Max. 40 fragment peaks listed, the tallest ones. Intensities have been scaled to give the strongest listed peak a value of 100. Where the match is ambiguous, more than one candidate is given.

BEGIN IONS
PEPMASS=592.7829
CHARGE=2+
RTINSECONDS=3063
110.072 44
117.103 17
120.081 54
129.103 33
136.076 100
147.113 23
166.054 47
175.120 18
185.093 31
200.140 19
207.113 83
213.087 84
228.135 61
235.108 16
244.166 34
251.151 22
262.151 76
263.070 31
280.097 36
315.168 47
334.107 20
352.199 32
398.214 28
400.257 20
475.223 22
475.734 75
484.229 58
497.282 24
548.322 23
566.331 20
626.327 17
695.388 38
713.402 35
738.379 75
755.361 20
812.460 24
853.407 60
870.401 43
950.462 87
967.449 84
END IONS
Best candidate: AYPDFTLDSR, 99%
PTMs: none; Elemental formula: C53H77N13O18; Precursor error: +0.2 ppm; Intensity explained: 38%; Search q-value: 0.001; Precursor neutral mass: 1183.551 Da
Peak assignments:
120.081,imm. F
136.076,imm. Y
175.120,y1
207.113,a2
235.108,b2
262.151,y2
475.734,y8++
738.379,y6
853.407,y7
950.462,y8
Further peaks fit a co-eluting peptide: TIHLTFVPDEEVGGHK, charge 3, m/z 593.64; its peaks: y1 147.113, b3 352.199, y4 398.214, y5 497.282, b5 566.331, y6 626.327, b6 713.402, y8 870.401, y9 967.449

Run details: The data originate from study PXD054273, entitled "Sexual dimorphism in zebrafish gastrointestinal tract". Sample source (organism): Danio rerio. The sample: material: gastrointestinal tract. Proteolysis was carried out with trypsin. The instrument was Q Exactive HF, and the fragmentation method was HCD.